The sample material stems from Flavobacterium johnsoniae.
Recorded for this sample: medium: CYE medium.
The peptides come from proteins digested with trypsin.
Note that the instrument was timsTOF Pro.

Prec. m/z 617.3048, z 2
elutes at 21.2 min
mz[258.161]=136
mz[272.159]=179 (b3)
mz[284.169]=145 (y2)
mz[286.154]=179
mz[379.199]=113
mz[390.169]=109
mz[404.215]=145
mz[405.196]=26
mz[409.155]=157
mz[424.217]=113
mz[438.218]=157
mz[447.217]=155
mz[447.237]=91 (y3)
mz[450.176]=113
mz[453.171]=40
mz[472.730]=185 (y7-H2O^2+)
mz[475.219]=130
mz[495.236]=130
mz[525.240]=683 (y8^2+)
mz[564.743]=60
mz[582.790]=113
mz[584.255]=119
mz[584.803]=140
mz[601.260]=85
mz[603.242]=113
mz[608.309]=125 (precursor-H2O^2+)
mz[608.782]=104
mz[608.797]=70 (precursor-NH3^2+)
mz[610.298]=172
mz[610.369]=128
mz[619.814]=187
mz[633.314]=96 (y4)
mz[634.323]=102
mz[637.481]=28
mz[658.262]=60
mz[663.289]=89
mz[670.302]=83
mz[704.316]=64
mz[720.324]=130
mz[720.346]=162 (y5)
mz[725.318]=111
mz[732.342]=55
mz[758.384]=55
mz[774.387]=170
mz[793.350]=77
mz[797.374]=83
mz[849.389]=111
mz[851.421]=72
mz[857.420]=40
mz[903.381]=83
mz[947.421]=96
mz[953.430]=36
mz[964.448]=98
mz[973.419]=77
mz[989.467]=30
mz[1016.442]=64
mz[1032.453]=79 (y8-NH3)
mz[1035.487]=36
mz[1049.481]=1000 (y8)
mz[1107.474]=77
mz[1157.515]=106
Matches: {"AISNQSWYHK": 0.99}
Mods: none | Chemical formula: C56H80N16O16 | Calculated mass: 1232.5938 Da | Matched intensity: 36% | Cleavages seen: 6 of 9 | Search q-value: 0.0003 | Neutral mass: 1232.595 Da | Order not fixed by the main ion series: A1-I2, N4-Q5, H9-K10